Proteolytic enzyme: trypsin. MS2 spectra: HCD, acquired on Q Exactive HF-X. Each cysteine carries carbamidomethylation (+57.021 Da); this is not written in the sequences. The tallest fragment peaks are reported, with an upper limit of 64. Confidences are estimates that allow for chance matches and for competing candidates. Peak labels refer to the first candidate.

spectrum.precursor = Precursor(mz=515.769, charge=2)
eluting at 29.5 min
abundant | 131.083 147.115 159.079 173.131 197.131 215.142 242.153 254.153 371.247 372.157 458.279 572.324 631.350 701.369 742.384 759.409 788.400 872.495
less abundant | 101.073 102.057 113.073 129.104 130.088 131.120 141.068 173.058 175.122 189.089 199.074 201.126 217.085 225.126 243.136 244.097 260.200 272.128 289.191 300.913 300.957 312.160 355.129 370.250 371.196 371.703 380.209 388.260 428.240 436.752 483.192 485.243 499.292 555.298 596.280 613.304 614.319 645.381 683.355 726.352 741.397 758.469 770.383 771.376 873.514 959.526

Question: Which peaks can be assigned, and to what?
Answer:
- 175.122: y1 +R
- 371.247: y3 +PV
- 458.279: y4 +S
- 572.324: y5 +N
- 701.369: y6 +E
- 788.400: y7 +S
- 243.136: b2 +EL
- 555.298: y5-NH3
- 683.355: y6-H2O
- 771.376: y7-NH3
- 225.126: b2-H2O
- 312.160: b3-H2O
- 102.057: a1
- 215.142: a2

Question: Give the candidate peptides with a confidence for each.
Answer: ELSENSPVR - 0.99

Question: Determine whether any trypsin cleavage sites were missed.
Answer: Count: 0.